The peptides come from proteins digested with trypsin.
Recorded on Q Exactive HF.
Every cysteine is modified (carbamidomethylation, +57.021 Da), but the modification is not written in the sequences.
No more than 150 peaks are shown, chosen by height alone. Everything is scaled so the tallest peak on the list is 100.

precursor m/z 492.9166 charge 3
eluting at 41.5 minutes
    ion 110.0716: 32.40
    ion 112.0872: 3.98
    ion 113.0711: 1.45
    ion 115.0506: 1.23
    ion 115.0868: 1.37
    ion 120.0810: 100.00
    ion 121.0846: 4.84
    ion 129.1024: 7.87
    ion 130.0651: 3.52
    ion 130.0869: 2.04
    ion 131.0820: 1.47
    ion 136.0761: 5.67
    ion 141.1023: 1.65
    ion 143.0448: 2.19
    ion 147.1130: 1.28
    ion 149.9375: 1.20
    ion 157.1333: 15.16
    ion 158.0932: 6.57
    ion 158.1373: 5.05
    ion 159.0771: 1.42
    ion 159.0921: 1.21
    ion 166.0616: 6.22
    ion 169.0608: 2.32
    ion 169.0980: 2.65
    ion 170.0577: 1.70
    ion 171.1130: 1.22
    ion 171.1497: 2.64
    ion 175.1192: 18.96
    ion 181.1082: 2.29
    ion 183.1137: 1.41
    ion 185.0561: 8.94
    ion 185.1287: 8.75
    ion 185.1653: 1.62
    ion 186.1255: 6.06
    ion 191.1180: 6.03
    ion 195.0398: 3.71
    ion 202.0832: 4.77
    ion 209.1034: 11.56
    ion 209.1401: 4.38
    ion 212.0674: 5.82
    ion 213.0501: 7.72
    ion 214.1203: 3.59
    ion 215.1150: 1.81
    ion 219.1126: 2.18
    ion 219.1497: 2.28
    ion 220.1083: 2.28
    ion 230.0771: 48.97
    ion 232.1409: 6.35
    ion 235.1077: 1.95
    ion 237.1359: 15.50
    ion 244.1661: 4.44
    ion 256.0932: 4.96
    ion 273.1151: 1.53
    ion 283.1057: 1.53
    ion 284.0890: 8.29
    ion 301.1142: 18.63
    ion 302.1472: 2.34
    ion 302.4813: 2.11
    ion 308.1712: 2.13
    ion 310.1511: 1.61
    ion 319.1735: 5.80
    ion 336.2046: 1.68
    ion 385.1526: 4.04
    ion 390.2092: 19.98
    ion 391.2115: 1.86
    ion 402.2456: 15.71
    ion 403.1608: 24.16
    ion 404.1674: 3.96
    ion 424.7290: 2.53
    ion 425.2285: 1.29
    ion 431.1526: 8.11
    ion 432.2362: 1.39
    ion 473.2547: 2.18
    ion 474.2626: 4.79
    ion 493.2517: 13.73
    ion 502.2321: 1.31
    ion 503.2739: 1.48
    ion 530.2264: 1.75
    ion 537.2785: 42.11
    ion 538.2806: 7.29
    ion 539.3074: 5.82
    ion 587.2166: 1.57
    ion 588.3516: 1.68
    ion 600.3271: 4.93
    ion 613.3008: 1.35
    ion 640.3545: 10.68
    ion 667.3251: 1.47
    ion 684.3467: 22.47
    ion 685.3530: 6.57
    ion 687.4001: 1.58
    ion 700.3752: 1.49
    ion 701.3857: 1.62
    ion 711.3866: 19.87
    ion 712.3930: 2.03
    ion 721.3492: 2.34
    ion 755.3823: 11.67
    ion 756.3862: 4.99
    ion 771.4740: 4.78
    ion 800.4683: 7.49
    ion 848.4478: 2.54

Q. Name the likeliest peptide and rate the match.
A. (-17.03)-QGDFVVHATHGIGR (0.99)

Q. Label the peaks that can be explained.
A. 110.0716: imm H, 112.0872: imm R-NH3, 120.0810: imm F, 121.0846: imm F M+1, 158.0932: y1-NH3, 169.0608: b2, 175.1192: y1, 215.1150: y2-NH3, 232.1409: y2, 256.0932: a3, 284.0890: b3, 308.1712: internal VHA, 310.1511: internal HAT, 336.2046: internal VVH, 402.2456: y4, 403.1608: a4, 404.1674: a4 M+1, 424.7290: y8^2, 425.2285: y8^2 M+1, 431.1526: b4, 474.2626: y9^2, 502.2321: a5, 530.2264: b5, 539.3074: y5, 640.3545: y6, 711.3866: y7, 712.3930: y7 M+1, 848.4478: y8
Further peaks fit a co-eluting peptide: DNAFFASGR, charge 2, m/z 492.73; its peaks: 230.0771: b2, 301.1142: b3, 319.1735: y3, 390.2092: y4, 537.2785: y5, 684.3467: y6, 755.3823: y7